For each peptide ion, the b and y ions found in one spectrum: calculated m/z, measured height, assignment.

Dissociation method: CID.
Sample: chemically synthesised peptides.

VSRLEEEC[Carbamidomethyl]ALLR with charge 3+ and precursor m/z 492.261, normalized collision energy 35
175.119 = 11.0 "y(1)",
187.108 = 3.0 "b(2)",
201.147 = 3.0 "y(3)^2",
228.650 = 2.0 "b(4)^2",
236.666 = 2.0 "y(4)^2",
288.203 = 35.0 "y(2)",
293.171 = 5.0 "b(5)^2",
316.681 = 35.0 "y(5)^2",
343.209 = 10.0 "b(3)",
357.693 = 11.0 "b(6)^2",
381.202 = 14.0 "y(6)^2",
401.287 = 69.0 "y(3)",
422.214 = 57.0 "b(7)^2",
445.724 = 7.0 "y(7)^2",
456.293 = 12.0 "b(4)",
472.324 = 100.0 "y(4)",
502.229 = 30.0 "b(8)^2",
537.748 = 40.0 "b(9)^2",
566.787 = 5.0 "y(9)^2",
585.336 = 22.0 "b(5)",
594.290 = 21.0 "b(10)^2",
632.355 = 63.0 "y(5)",
644.838 = 18.0 "y(10)^2",
650.832 = 11.0 "b(11)^2",
688.354 = 35.0 "y(11)^2",
714.378 = 20.0 "b(6)",
761.397 = 11.0 "y(6)",
843.421 = 20.0 "b(7)",
890.440 = 5.0 "y(7)",
1003.451 = 1.0 "b(8)",
1074.488 = 3.0 "b(9)"

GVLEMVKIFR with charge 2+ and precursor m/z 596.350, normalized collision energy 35
175.119 = 3.1 "y(1)",
270.181 = 7.7 "b(3)",
322.187 = 15.4 "y(2)",
397.241 = 13.8 "y(6)^2",
399.224 = 13.8 "b(4)",
435.271 = 32.3 "y(3)",
461.763 = 18.5 "y(7)^2",
509.294 = 12.3 "b(9)^2",
518.305 = 100.0 "y(8)^2",
530.264 = 9.2 "b(5)",
563.366 = 46.1 "y(4)",
567.839 = 20.0 "y(9)^2",
629.333 = 12.3 "b(6)",
662.435 = 38.5 "y(5)",
793.475 = 43.1 "y(6)",
870.512 = 10.8 "b(8)",
922.518 = 30.8 "y(7)",
1017.580 = 4.6 "b(9)",
1035.602 = 13.8 "y(8)"

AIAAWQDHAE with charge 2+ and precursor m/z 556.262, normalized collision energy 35
185.128 = 18.0 "b(2)",
219.098 = 2.0 "y(2)",
256.166 = 22.0 "b(3)",
300.125 = 1.0 "y(5)^2",
327.203 = 16.0 "b(4)",
356.156 = 7.0 "y(3)",
393.164 = 9.0 "y(6)^2",
428.683 = 4.0 "y(7)^2",
447.217 = 10.0 "b(8)^2",
464.201 = 55.0 "y(8)^2",
471.183 = 19.0 "y(4)",
482.735 = 8.0 "b(9)^2",
513.282 = 21.0 "b(5)",
520.743 = 5.0 "y(9)^2",
599.242 = 26.0 "y(5)",
641.341 = 9.0 "b(6)",
756.367 = 4.0 "b(7)",
785.321 = 81.0 "y(6)",
856.358 = 44.0 "y(7)",
893.426 = 4.0 "b(8)",
927.396 = 100.0 "y(8)",
964.464 = 4.0 "b(9)"

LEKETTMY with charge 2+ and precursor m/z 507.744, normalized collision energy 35
182.081 = 50.0 "y(1)",
243.134 = 25.0 "b(2)",
250.639 = 2.0 "b(4)^2",
301.163 = 1.0 "b(5)^2",
313.122 = 19.0 "y(2)",
371.229 = 3.0 "b(3)",
386.681 = 2.0 "y(6)^2",
414.169 = 7.0 "y(3)",
417.207 = 15.0 "b(7)^2",
451.202 = 1.0 "y(7)^2",
500.271 = 6.0 "b(4)",
515.217 = 2.0 "y(4)",
601.319 = 13.0 "b(5)",
644.260 = 4.0 "y(5)",
702.367 = 25.0 "b(6)",
772.355 = 75.0 "y(6)",
833.407 = 100.0 "b(7)",
901.397 = 10.0 "y(7)"

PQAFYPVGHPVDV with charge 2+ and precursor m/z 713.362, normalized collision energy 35
226.119 = 15.0 "b(2)",
297.156 = 19.0 "b(3)",
312.161 = 3.0 "y(6)^2",
410.222 = 2.0 "y(8)^2",
429.234 = 25.0 "y(4)",
444.224 = 17.0 "b(4)",
491.753 = 1.0 "y(9)^2",
499.248 = 7.0 "b(9)^2",
547.775 = 9.0 "b(10)^2",
566.293 = 4.0 "y(5)",
597.309 = 43.0 "b(11)^2",
600.806 = 1.0 "y(11)^2",
607.287 = 48.0 "b(5)",
623.315 = 24.0 "y(6)",
654.822 = 51.0 "b(12)^2",
664.835 = 21.0 "y(12)^2",
704.340 = 35.0 "b(6)",
722.383 = 2.0 "y(7)",
803.409 = 15.0 "b(7)",
819.436 = 100.0 "y(8)",
860.430 = 4.0 "b(8)",
982.499 = 44.0 "y(9)",
997.489 = 59.0 "b(9)",
1129.568 = 22.0 "y(10)",
1193.610 = 2.0 "b(11)",
1200.605 = 40.0 "y(11)"

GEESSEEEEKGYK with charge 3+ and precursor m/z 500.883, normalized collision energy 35
187.071 = 10.0 "b(2)",
316.114 = 2.0 "b(3)",
441.714 = 1.0 "y(7)^2",
495.293 = 12.0 "y(4)",
549.751 = 5.0 "y(9)^2",
593.267 = 15.0 "y(10)^2",
657.788 = 100.0 "y(11)^2"

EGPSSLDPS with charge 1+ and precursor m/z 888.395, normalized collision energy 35
318.130 = 1.0 "y(3)",
458.188 = 3.0 "b(5)",
518.246 = 4.0 "y(5)",
571.272 = 12.0 "b(6)",
686.299 = 100.0 "b(7)",
702.330 = 13.0 "y(7)",
783.352 = 2.0 "b(8)"

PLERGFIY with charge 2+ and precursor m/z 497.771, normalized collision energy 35
182.081 = 32.0 "y(1)",
211.144 = 8.0 "b(2)",
248.648 = 1.0 "b(4)^2",
295.165 = 13.0 "y(2)",
328.182 = 12.0 "y(5)^2",
340.187 = 5.0 "b(3)",
350.692 = 35.0 "b(6)^2",
407.235 = 100.0 "b(7)^2",
442.234 = 2.0 "y(3)",
553.309 = 2.0 "b(5)",
655.356 = 6.0 "y(5)",
700.378 = 55.0 "b(6)",
784.399 = 31.0 "y(6)",
813.462 = 94.0 "b(7)",
897.483 = 8.0 "y(7)"

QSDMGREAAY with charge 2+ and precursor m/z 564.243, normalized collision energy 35
182.081 = 35.0 "y(1)",
253.118 = 30.0 "y(2)",
438.187 = 10.0 "b(8)^2",
473.706 = 100.0 "b(9)^2",
666.321 = 35.0 "y(6)",
797.361 = 15.0 "y(7)",
875.368 = 20.0 "b(8)",
912.388 = 15.0 "y(8)",
946.405 = 20.0 "b(9)"

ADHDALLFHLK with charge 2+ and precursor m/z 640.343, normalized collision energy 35
260.197 = 6.0 "y(2)",
324.130 = 9.0 "b(3)",
368.685 = 1.0 "b(7)^2",
397.256 = 12.0 "y(3)",
421.268 = 4.0 "y(7)^2",
439.157 = 14.0 "b(4)",
478.782 = 1.0 "y(8)^2",
510.194 = 22.0 "b(5)",
544.324 = 27.0 "y(4)",
547.311 = 100.0 "y(9)^2",
567.291 = 17.0 "b(10)^2",
604.825 = 7.0 "y(10)^2",
623.278 = 27.0 "b(6)",
657.408 = 18.0 "y(5)",
736.362 = 20.0 "b(7)",
770.492 = 18.0 "y(6)",
841.529 = 26.0 "y(7)",
883.431 = 14.0 "b(8)",
956.556 = 27.0 "y(8)",
1020.490 = 10.0 "b(9)",
1133.574 = 8.0 "b(10)"

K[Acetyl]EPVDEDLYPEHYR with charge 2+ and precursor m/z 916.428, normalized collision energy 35
300.155 = 4.0 "b(2)",
338.182 = 2.0 "y(2)",
397.208 = 1.0 "b(3)",
475.241 = 6.0 "y(3)",
496.277 = 2.0 "b(4)",
604.284 = 1.0 "y(4)",
611.304 = 6.0 "b(5)",
668.794 = 5.0 "y(10)^2",
701.337 = 80.0 "y(5)",
740.346 = 3.0 "b(6)",
766.854 = 100.0 "y(12)^2",
831.376 = 2.0 "y(13)^2",
855.373 = 5.0 "b(7)",
864.400 = 26.0 "y(6)",
968.457 = 8.0 "b(8)",
977.484 = 17.0 "y(7)",
1092.511 = 11.0 "y(8)",
1131.521 = 23.0 "b(9)",
1221.553 = 17.0 "y(9)",
1336.580 = 15.0 "y(10)",
1357.616 = 2.0 "b(11)",
1435.649 = 1.0 "y(11)",
1494.675 = 3.0 "b(12)",
1532.702 = 28.0 "y(12)",
1657.738 = 3.0 "b(13)"

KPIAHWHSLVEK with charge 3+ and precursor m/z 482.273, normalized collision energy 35
147.113 = 2.0 "y(1)",
276.155 = 2.0 "y(2)",
356.703 = 4.0 "y(6)^2",
367.211 = 2.0 "b(6)^2",
435.740 = 7.0 "b(7)^2",
449.743 = 13.0 "y(7)^2",
518.272 = 3.0 "y(8)^2",
547.335 = 11.0 "b(5)",
553.791 = 5.0 "y(9)^2",
575.340 = 9.0 "y(5)",
585.333 = 6.0 "b(10)^2",
610.333 = 4.0 "y(10)^2",
649.854 = 20.0 "b(11)^2",
658.859 = 100.0 "y(11)^2",
712.399 = 6.0 "y(6)",
733.414 = 1.0 "b(6)",
898.478 = 2.0 "y(7)"

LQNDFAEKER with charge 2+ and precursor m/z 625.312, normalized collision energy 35
242.150 = 23.0 "b(2)",
304.162 = 8.0 "y(2)",
356.193 = 4.0 "b(3)",
390.206 = 4.0 "y(6)^2",
432.257 = 28.0 "y(3)",
447.719 = 3.0 "y(7)^2",
471.220 = 15.0 "b(4)",
504.741 = 38.0 "y(8)^2",
561.299 = 24.0 "y(4)",
568.770 = 24.0 "y(9)^2",
618.288 = 2.0 "b(5)",
632.336 = 13.0 "y(5)",
689.325 = 1.0 "b(6)",
779.405 = 57.0 "y(6)",
818.368 = 4.0 "b(7)",
894.432 = 24.0 "y(7)",
946.463 = 3.0 "b(8)",
1008.474 = 100.0 "y(8)",
1075.505 = 9.0 "b(9)",
1136.533 = 1.0 "y(9)"

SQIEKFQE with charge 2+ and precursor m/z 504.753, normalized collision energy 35
148.060 = 5.0 "y(1)",
216.098 = 58.0 "b(2)",
276.119 = 5.0 "y(2)",
329.182 = 18.0 "b(3)",
397.208 = 2.0 "y(6)^2",
423.187 = 17.0 "y(3)",
431.227 = 28.0 "b(7)^2",
458.225 = 10.0 "b(4)",
461.237 = 3.0 "y(7)^2",
551.282 = 12.0 "y(4)",
586.320 = 5.0 "b(5)",
680.325 = 47.0 "y(5)",
733.388 = 11.0 "b(6)",
793.409 = 100.0 "y(6)",
861.446 = 43.0 "b(7)"